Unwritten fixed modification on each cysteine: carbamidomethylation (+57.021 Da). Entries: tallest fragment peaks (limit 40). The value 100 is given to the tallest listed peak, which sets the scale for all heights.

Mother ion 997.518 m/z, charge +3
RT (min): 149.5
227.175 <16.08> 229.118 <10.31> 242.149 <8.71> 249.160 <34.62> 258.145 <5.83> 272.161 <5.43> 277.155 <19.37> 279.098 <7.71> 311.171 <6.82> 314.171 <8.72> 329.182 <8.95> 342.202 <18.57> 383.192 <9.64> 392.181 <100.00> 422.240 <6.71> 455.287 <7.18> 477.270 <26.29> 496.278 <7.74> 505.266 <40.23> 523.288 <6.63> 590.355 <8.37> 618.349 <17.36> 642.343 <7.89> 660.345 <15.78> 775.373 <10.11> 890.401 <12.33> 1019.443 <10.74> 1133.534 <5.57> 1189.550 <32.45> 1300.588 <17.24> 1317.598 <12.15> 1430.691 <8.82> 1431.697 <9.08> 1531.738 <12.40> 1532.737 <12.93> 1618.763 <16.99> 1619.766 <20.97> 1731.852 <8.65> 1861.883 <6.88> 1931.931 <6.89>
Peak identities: 227.18: II internal | 229.12: DI internal | 242.15: LQ internal | 249.16: a2 | 258.15: y2-NH3 | 272.16: SLA internal | 277.16: b2 | 279.10: YD internal | 311.17: LQS-H2O internal | 314.17: LAE internal | 329.18: LQS internal | 342.20: DII internal | 392.18: b3 | 422.24: y3 | 455.29: DIIL internal | 477.27: a4 | 505.27: b4 | 523.29: y4 | 590.36: a5 | 618.35: b5 | 660.35: y5 | 775.37: y6 | 890.40: y7 | 1019.44: y8 | 1189.55: y10 | 1300.59: y11-NH3 | 1317.60: y11 | 1430.69: y12 | 1431.70: y12+i | 1531.74: y13 | 1532.74: y13+i | 1618.76: y14 | 1619.77: y14+i | 1731.85: y15 | 1931.93: y17
ID: LYDIILQSLAELSTLQGLEDDHTFQK (0.99)
Elemental formula: C134H212N32O45 | Monoisotopic mass: 2989.5284 Da | Matched intensity: 94% | Backbone bonds with an ion: 17 of 25 | Protein: Signal recognition particle subunit SRP68 (srp68, A0A8C4HVI8) | Protein positions: 393-418 | Measured neutral mass: 2989.532 Da | Order taken from the database: L1-Y2, L6-L9, A10-E11, G17-L18, F24-K26

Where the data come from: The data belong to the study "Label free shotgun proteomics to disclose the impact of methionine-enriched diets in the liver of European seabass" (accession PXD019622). Taxon: Dicentrarchus labrax. Sample details: material: liver; time: 85 days of feeding. Digest: trypsin. Mass spectrometer: Q Exactive.